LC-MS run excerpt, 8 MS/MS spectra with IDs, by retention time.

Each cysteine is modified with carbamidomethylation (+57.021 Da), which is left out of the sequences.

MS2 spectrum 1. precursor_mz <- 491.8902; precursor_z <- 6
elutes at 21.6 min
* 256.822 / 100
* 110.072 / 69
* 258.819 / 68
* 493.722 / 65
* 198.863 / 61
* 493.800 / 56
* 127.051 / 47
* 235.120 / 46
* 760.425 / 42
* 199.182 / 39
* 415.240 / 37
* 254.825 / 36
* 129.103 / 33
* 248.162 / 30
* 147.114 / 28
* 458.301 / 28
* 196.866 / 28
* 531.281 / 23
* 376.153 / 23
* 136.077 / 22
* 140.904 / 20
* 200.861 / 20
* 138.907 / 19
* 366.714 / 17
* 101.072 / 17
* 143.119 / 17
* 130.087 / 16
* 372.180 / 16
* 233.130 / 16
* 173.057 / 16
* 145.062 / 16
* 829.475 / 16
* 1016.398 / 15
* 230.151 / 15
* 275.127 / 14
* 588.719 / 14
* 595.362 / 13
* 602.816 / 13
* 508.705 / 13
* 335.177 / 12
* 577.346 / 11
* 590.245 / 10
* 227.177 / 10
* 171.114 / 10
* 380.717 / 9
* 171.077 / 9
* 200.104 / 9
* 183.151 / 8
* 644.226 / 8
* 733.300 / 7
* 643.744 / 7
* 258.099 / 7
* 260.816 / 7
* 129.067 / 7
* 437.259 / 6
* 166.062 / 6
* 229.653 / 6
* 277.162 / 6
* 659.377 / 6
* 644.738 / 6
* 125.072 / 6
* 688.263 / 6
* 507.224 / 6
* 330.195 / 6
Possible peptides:
1) GDNSSNHHHHNNNSTSPYDPHHPITK with an M+2 precursor	0.85
2) other	0.15
Organism: Candida albicans
Ions assigned:
H immonium 110.072
y1-H2O 129.103
y1-NH3 130.087
Y immonium 136.077
a2 145.062
y1 147.114
b2 173.057
y4^2+ 229.653
y2-H2O 230.151
y2 248.162
y7^3+ 277.162
y6^2+ 366.714
internal-PHH 372.180
internal-PYD 376.153
y7^2+ 415.240
y4 458.301
y5-H2O 577.346
y5 595.362
y10^2+ 602.816
b13^2+ 733.300
y7 829.475

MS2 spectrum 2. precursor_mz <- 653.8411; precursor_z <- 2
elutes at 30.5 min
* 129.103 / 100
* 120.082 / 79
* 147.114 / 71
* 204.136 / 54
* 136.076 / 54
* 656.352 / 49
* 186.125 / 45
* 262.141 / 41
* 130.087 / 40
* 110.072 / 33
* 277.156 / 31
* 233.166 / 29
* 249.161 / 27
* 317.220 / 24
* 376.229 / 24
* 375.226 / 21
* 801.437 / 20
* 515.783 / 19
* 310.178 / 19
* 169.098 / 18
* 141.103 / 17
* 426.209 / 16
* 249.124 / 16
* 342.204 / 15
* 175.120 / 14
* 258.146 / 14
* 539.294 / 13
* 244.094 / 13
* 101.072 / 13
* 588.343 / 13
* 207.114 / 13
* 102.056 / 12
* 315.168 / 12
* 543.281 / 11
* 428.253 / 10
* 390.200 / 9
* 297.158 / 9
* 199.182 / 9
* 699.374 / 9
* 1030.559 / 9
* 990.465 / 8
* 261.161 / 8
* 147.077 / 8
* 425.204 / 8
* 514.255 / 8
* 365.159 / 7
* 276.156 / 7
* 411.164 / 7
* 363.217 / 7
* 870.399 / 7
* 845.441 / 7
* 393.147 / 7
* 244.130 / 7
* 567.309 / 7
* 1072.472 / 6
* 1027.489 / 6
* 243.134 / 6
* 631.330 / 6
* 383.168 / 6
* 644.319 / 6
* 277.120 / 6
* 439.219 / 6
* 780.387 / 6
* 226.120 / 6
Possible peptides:
1) FLQDPHKYEK with an M+2 precursor	0.99
Organism: Candida albicans
Ions assigned:
Q immonium 101.072
E immonium 102.056
H immonium 110.072
F immonium 120.082
y1-H2O 129.103
y1-NH3 130.087
Y immonium 136.076
y1 147.114
a2 233.166
y2-H2O 258.146
b2 261.161
y2 276.156
internal-PHK 363.217
y3 439.219
y8-NH3^2+ 514.255
y4 567.309
precursor-NH3^2+ 644.319
y6 801.437
y8-NH3 1027.489

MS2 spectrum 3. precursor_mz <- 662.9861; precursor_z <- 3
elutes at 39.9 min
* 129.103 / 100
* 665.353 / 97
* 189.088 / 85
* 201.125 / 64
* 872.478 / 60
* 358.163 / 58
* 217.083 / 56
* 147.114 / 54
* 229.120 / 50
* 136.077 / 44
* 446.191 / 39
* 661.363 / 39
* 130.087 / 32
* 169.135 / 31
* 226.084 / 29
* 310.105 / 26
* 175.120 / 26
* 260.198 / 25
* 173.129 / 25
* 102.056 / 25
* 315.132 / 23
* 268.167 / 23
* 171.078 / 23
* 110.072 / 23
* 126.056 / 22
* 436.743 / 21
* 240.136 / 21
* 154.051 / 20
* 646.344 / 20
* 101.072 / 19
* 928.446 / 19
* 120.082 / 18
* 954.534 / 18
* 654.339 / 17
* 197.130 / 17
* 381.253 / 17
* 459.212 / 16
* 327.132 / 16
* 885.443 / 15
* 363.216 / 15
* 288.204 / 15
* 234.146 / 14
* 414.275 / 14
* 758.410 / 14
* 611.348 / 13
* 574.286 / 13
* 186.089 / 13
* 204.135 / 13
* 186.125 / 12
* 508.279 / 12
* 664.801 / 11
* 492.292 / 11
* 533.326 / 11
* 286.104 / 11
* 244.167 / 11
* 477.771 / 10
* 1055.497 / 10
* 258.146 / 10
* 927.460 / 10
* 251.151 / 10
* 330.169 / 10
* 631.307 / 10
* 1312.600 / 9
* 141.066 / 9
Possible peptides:
1) SESIEKEQDNSQTSYLK with an M+1 precursor	0.90
Organism: Candida albicans
Ions assigned:
Q immonium 101.072
E immonium 102.056
y1-H2O 129.103
y1-NH3 130.087
Y immonium 136.077
y1 147.114
a2 189.088
b2 217.083
y2 260.198
b3-H2O 286.104
internal-ESI 330.169
internal-ESIE 459.212
y4-H2O 492.292
y5 611.348
y15^2+ 885.443
y9 1055.497
y11 1312.600

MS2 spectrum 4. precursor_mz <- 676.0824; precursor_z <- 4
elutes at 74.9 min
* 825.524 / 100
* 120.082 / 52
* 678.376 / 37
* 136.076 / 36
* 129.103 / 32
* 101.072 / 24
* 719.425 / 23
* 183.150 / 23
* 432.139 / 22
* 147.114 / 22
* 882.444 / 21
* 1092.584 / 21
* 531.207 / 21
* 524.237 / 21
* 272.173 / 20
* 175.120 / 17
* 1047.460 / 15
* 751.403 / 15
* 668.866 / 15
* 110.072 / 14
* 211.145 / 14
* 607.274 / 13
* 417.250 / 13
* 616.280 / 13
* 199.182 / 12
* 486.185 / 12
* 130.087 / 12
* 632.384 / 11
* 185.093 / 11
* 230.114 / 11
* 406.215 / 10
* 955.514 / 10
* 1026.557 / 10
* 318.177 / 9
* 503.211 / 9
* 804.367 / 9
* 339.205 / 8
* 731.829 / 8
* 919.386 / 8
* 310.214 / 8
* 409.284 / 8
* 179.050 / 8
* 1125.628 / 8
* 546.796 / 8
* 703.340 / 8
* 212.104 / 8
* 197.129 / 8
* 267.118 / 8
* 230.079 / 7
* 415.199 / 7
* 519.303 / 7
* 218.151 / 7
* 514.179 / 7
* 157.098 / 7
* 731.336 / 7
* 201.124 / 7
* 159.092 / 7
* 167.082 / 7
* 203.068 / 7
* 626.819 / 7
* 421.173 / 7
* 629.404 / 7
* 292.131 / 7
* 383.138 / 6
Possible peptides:
1) KHGHNETDQPSFTQPLMYQEIAK with an M+2 precursor	0.90
Organism: Candida albicans
Ions assigned:
Q immonium 101.072
H immonium 110.072
F immonium 120.082
y1-H2O 129.103
y1-NH3 130.087
Y immonium 136.076
y1 147.114
y2-NH3 201.124
y2 218.151
internal-QPL 339.205
internal-YQE 421.173
b9^2+ 524.237
y9^2+ 546.796
b11-H2O^2+ 607.274
b11^2+ 616.280
b13-H2O^2+ 731.336
b13-NH3^2+ 731.829
y6 751.403
y7 882.444
b9 1047.460
y9 1092.584

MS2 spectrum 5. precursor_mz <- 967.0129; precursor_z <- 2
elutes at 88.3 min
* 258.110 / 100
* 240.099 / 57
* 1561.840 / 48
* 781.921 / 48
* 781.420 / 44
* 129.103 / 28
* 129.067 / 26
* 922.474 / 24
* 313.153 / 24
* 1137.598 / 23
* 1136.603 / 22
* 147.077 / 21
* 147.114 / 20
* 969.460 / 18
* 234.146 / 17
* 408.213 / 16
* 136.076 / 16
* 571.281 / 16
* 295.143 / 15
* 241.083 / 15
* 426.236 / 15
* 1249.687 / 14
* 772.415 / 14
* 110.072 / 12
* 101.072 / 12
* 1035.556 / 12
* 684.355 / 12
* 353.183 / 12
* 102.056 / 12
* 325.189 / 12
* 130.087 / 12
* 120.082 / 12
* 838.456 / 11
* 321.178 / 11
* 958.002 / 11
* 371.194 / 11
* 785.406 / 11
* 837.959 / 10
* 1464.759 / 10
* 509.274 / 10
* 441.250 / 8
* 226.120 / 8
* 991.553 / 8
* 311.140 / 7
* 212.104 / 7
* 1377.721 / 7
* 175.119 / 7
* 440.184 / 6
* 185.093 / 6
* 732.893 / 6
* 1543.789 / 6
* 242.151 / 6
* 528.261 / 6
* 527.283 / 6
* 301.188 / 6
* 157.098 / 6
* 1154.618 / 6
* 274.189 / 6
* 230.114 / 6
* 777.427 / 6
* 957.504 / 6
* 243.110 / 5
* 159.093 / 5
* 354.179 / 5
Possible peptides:
1) EQLPSQLTLHTLYSSSK with an M+1 precursor	0.99
Organism: Candida albicans
Ions assigned:
Q immonium 101.072
a1 102.056
H immonium 110.072
y1-H2O 129.103
y1-NH3 130.087
Y immonium 136.076
y1 147.114
internal-PS-CO 157.098
internal-PS 185.093
a2 230.114
y2 234.146
b2-H2O 240.099
b2-NH3 241.083
internal-QL 242.151
b2 258.110
internal-PSQ-H2O 295.143
internal-PSQ 313.153
y3 321.178
b3-H2O 353.183
b3 371.194
y4 408.213
internal-QLPS 426.236
y9-H2O^2+ 509.274
internal-PSQLT 527.283
y5 571.281
y6 684.355
y13^2+ 732.893
y14-H2O^2+ 772.415
y14^2+ 781.420
y14^2+ isotope 781.921
y7 785.406
y15^2+ 837.959
y15^2+ isotope 838.456
y8 922.474
precursor-H2O^2+ 957.504
precursor-NH3^2+ 958.002
y9 1035.556
y10 1136.603
y10 isotope 1137.598
y11 1249.687
y13 1464.759
y14 1561.840

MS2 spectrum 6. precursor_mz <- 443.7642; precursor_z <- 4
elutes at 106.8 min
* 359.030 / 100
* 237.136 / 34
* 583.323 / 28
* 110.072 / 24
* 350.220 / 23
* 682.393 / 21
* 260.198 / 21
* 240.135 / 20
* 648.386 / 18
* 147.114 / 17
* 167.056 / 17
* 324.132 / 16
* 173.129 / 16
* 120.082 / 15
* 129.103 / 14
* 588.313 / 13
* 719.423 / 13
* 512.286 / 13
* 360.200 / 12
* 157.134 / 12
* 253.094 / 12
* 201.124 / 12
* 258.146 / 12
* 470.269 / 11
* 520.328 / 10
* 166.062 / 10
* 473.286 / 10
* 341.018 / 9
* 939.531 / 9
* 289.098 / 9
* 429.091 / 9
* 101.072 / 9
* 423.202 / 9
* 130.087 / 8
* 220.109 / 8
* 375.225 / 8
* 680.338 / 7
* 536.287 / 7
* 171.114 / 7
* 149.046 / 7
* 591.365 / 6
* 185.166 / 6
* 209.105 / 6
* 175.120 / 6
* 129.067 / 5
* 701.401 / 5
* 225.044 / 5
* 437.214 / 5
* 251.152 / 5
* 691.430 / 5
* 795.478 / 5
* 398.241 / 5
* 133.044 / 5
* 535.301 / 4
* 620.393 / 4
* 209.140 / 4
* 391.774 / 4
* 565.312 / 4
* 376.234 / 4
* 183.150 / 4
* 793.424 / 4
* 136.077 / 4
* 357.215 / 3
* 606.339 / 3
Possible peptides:
1) VHILGAGAIGSLVAHDLK with an M+1 precursor	0.99
Organism: Candida albicans
Ions assigned:
H immonium 110.072
y1-H2O 129.103
y1-NH3 130.087
y1 147.114
a2 209.140
b2 237.136
internal-IGS-H2O 240.135
internal-IGS 258.146
y2 260.198
internal-AHD 324.132
b3 350.220
y3-H2O 357.215
y3 375.225
y7^2+ 398.241
internal-VAHD 423.202
internal-AHDL 437.214
y9^2+ 470.269
y4 512.286
b5 520.328
y5-H2O 565.312
y5 583.323
b6 591.365
a7 620.393
b7 648.386
y6 682.393
a8 691.430
b8 719.423
y7 795.478
y9 939.531

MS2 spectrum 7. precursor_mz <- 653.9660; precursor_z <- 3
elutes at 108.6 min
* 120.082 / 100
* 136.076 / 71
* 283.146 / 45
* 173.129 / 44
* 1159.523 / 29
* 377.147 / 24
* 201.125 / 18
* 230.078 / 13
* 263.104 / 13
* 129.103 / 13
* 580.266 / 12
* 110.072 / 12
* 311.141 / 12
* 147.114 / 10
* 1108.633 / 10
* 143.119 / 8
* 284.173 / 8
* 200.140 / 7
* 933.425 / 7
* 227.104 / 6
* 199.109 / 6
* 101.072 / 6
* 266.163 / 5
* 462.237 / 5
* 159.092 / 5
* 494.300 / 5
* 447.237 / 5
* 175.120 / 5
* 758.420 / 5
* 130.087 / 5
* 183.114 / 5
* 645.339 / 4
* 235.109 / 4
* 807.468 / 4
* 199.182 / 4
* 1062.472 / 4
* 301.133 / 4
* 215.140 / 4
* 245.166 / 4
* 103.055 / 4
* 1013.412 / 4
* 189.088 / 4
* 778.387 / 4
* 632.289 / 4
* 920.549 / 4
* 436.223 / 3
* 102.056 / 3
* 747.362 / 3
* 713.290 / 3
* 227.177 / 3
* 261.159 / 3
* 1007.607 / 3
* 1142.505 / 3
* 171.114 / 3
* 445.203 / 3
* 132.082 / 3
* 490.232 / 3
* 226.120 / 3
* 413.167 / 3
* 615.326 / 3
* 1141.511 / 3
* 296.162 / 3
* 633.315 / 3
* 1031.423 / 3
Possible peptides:
1) FYFDNIPEGENWYHK with an M+1 precursor	0.98
Organism: Candida albicans
Ions assigned:
E immonium 102.056
H immonium 110.072
F immonium 120.082
y1-H2O 129.103
y1-NH3 130.087
Y immonium 136.076
y1 147.114
W immonium 159.092
internal-PE-CO 199.109
internal-PE 227.104
internal-DN 230.078
internal-FD-CO 235.109
internal-FD 263.104
y2-H2O 266.163
a2 283.146
y2 284.173
internal-NW 301.133
b2 311.141
internal-FDN 377.147
internal-PEGE 413.167
y3 447.237
internal-FDNI 490.232
y9^2+ 580.266
y4 633.315
internal-PEGENW 713.290
y5 747.362
y7 933.425
y8 1062.472
y9-H2O 1141.511
y9-NH3 1142.505
y9 1159.523

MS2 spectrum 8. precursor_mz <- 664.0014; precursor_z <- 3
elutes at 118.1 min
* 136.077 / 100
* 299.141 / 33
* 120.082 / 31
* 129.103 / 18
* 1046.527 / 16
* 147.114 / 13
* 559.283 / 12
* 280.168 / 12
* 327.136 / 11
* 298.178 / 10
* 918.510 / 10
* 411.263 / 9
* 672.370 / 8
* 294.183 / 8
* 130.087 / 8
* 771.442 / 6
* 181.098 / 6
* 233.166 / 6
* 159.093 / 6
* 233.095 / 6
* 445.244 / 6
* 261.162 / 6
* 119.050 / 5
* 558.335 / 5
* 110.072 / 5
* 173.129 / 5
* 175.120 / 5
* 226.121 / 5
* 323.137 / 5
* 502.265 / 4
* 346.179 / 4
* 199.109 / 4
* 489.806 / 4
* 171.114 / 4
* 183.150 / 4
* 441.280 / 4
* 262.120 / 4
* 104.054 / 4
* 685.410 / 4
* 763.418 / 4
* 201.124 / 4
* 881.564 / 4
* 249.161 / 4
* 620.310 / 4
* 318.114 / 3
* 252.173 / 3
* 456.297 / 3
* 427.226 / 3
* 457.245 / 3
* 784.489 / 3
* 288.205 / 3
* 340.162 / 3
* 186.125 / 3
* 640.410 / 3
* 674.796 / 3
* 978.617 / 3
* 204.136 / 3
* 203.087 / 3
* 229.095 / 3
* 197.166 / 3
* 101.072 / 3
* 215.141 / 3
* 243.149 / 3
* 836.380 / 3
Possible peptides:
1) YYLFNNKPLTDYYFK with an M+1 precursor	0.95
Organism: Candida albicans
Ions assigned:
F immonium 120.082
y1-H2O 129.103
y1-NH3 130.087
Y immonium 136.077
y1 147.114
internal-LT 215.141
internal-NN 229.095
internal-LF-CO 233.166
internal-LF 261.162
internal-FN 262.120
y2 294.183
a2 299.141
b2 327.136
y3 457.245
y4 620.310
y6 836.380
y8 1046.527

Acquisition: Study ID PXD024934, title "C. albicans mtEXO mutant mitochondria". Derived from Candida albicans. Sample conditions: material: isolated mitochondria; extract: FASP trypsin digest. Digested with trypsin. Note that the data were acquired on LTQ Orbitrap Elite with HCD fragmentation.